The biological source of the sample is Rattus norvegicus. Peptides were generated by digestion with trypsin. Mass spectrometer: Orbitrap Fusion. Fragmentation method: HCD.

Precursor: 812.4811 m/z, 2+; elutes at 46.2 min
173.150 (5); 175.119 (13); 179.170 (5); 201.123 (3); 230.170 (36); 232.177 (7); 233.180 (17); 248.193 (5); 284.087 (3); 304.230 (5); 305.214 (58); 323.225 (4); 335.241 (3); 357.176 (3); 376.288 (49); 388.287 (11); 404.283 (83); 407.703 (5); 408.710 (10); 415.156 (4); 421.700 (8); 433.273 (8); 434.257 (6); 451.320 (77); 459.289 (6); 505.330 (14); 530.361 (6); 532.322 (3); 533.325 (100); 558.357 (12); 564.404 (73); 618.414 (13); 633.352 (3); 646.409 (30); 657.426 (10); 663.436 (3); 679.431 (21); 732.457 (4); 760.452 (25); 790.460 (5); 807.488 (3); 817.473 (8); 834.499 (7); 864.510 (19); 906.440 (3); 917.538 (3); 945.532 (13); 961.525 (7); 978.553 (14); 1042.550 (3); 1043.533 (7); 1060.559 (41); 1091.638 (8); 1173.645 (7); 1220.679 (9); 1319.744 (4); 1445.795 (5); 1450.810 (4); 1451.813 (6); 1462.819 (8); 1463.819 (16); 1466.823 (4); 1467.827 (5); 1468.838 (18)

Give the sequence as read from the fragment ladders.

The precursor at m/z 812.4811 with charge 2+ has a neutral mass of 1622.948 Da.

y ions: C-terminus first, starting mass water plus a proton (19.018):
y1 451.320: +432.302 = K(+304.21)
y2 564.404: +113.084 = L/I
y3 679.431: +115.027 = D
y4 807.488: +128.057 = Q
y5 864.510: +57.022 = G
y6 978.553: +114.043 = N
y7 1091.638: +113.085 = L/I
y8 1220.679: +129.041 = E
From the last y ion to the intact peptide (MH+): 403.28 = V with the terminal +304.21

Series: b; read from: N-terminus; start: a proton (1.007):
b1 404.283: +403.276 = V with the terminal +304.21
b2 533.325: +129.042 = E
b3 646.409: +113.084 = L/I
b4 760.452: +114.043 = N
b5 817.473: +57.021 = G
b6 945.532: +128.059 = Q
b7 1060.559: +115.027 = D
b8 1173.645: +113.086 = L/I
Final b -> MH+ less water: 432.30 = K(+304.21)

Spectrum assigned to (+304.21)-VEINGQDLK(+304.21) (calc. 1622.949 Da). Telling L from I takes more than these masses.

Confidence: almost certain
Ion assignments: y1 = 451.32 | y2 = 564.40 | y3 = 679.43 | y4 = 807.49 | y5 = 864.51 | y6 = 978.55 | y7 = 1091.64 | y8 = 1220.68 | b1 = 404.28 | b2 = 533.33 | b3 = 646.41 | b4 = 760.45 | b5 = 817.47 | b6 = 945.53 | b7 = 1060.56 | b8 = 1173.65 | y4-NH3 = 790.46 | y6-NH3 = 961.53 | b7-H2O = 1042.55 | b7-NH3 = 1043.53 | a1 = 376.29 | a2 = 505.33 | a3 = 618.41 | a4 = 732.46 | a6 = 917.54 | internal EIN = 357.18 | internal NGQD = 415.16 | whole tag = 305.21